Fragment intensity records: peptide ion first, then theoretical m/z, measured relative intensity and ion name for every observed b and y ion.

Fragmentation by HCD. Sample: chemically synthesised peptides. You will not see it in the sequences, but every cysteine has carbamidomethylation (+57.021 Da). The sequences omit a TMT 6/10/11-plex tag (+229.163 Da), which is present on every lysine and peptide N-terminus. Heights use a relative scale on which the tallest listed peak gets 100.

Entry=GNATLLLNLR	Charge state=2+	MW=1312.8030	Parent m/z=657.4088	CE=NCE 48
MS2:
175.119 -- 80 y1
287.192 -- 19 b1
288.203 -- 16 y2
401.235 -- 33 b2
402.246 -- 12 y3
472.272 -- 42 b3
515.330 -- 9 y4
573.319 -- 100 b4
628.414 -- 8 y5
686.403 -- 90 b5
741.498 -- 6 y6
799.488 -- 35 b6
842.546 -- 4 y7
912.572 -- 4 b7
913.583 -- 6 y8
1027.626 -- 4 y9
$$$$

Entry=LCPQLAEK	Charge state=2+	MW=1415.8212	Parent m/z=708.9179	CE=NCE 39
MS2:
343.254 -- 88 b1
376.276 -- 86 y1
457.779 -- 5 y6^2+
503.285 -- 100 b2
505.318 -- 39 y2
576.355 -- 56 y3
689.440 -- 34 y4
728.396 -- 34 b4
817.498 -- 13 y5
841.480 -- 26 b5
912.517 -- 19 b6
914.551 -- 95 y6
1041.560 -- 20 b7
1074.582 -- 33 y7
$$$$

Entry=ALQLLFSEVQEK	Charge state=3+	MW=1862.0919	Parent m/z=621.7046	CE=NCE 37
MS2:
301.207 -- 4 b1
317.192 -- 3 y3^2+
366.726 -- 1 y4^2+
376.276 -- 49 y1
414.291 -- 8 b2
505.318 -- 50 y2
542.350 -- 55 b3
633.377 -- 65 y3
655.434 -- 100 b4
732.445 -- 24 y4
768.518 -- 71 b5
861.488 -- 8 y5
915.586 -- 14 b6
948.520 -- 13 y6
1002.619 -- 5 b7
1095.588 -- 8 y7
1131.661 -- 11 b8
1230.729 -- 1 b9
$$$$

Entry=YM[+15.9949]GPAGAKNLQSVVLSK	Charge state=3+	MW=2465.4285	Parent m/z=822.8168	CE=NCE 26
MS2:
376.276 -- 65 y1
393.234 -- 67 b1
463.308 -- 91 y2
495.313 -- 3 y7^2+
540.269 -- 23 b2
576.392 -- 100 y3
597.290 -- 13 b3
625.852 -- 21 b8^2+
675.460 -- 98 y4
682.873 -- 36 b9^2+
739.416 -- 39 b10^2+
765.380 -- 9 b5
774.529 -- 45 y5
787.506 -- 31 y10^2+
803.445 -- 61 b11^2+
846.961 -- 43 b12^2+
851.535 -- 33 y12^2+
861.561 -- 89 y6
887.054 -- 7 y13^2+
893.439 -- 6 b7
896.495 -- 54 b13^2+
935.580 -- 45 y14^2+
946.029 -- 47 b14^2+
964.091 -- 69 y15^2+
989.619 -- 52 y7
1002.571 -- 32 b15^2+
1037.608 -- 18 y16^2+
1046.087 -- 15 b16^2+
1102.703 -- 21 y8
1216.746 -- 22 y9
$$$$

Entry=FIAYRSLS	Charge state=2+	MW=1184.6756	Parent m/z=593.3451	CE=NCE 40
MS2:
106.050 -- 4 y1
219.134 -- 8 y2
377.239 -- 60 b1
405.229 -- 3 y7^2+
440.766 -- 52 b5^2+
462.267 -- 7 y4
484.282 -- 24 b6^2+
490.323 -- 56 b2
540.824 -- 8 b7^2+
561.360 -- 100 b3
625.330 -- 5 y5
696.367 -- 16 y6
724.423 -- 29 b4
809.452 -- 23 y7
967.556 -- 4 b6
$$$$

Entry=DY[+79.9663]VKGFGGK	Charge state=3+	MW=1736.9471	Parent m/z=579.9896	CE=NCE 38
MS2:
345.197 -- 100 b1
376.276 -- 35 y1
433.297 -- 21 y2
490.319 -- 56 y3
522.780 -- 31 b4^2+
526.337 -- 36 y6^2+
551.291 -- 23 b5^2+
575.871 -- 24 y7^2+
588.227 -- 18 b2
624.825 -- 20 b6^2+
637.387 -- 23 y4
653.336 -- 7 b7^2+
681.847 -- 9 b8^2+
687.295 -- 45 b3
694.409 -- 51 y5
697.386 -- 34 y8^2+
$$$$

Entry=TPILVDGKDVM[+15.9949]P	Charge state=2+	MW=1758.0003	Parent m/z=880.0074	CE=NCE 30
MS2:
116.071 -- 2 y1
263.106 -- 5 y2
331.218 -- 100 b1
541.355 -- 11 b3
641.910 -- 7 b8^2+
654.439 -- 14 b4
699.424 -- 76 b9^2+
714.902 -- 11 y11^2+
748.958 -- 48 b10^2+
753.507 -- 11 b5
822.476 -- 77 b11^2+
868.534 -- 40 b6
891.481 -- 28 y6
1006.508 -- 10 y7
1105.576 -- 8 y8
1218.660 -- 5 y9
1397.840 -- 3 b9
1428.797 -- 25 y11
$$$$

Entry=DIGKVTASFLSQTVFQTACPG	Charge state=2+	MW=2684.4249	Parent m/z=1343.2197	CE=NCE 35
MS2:
173.092 -- 26 y2
333.123 -- 46 y3
345.197 -- 17 b1
745.953 -- 47 b10^2+
789.469 -- 21 b11^2+
853.498 -- 42 b12^2+
872.561 -- 21 b4
904.022 -- 100 b13^2+
953.556 -- 65 b14^2+
971.629 -- 16 b5
1027.090 -- 58 b15^2+
1072.677 -- 12 b6
1091.120 -- 55 b16^2+
1141.643 -- 14 b17^2+
1143.714 -- 11 b7
1230.746 -- 11 b8
1257.177 -- 14 b19^2+
1377.814 -- 14 b9
1490.898 -- 14 b10
1705.989 -- 8 b12
1906.105 -- 11 b14
$$$$

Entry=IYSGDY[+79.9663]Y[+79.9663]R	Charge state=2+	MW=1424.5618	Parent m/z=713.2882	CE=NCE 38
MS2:
175.119 -- 56 y1
343.254 -- 100 b1
418.149 -- 7 y2
506.318 -- 42 b2
593.350 -- 20 b3
650.371 -- 8 b4
661.178 -- 58 y3
765.398 -- 80 b5
776.205 -- 5 y4
833.227 -- 23 y5
920.259 -- 24 y6
1008.428 -- 21 b6
1083.322 -- 38 y7
1251.457 -- 13 b7
$$$$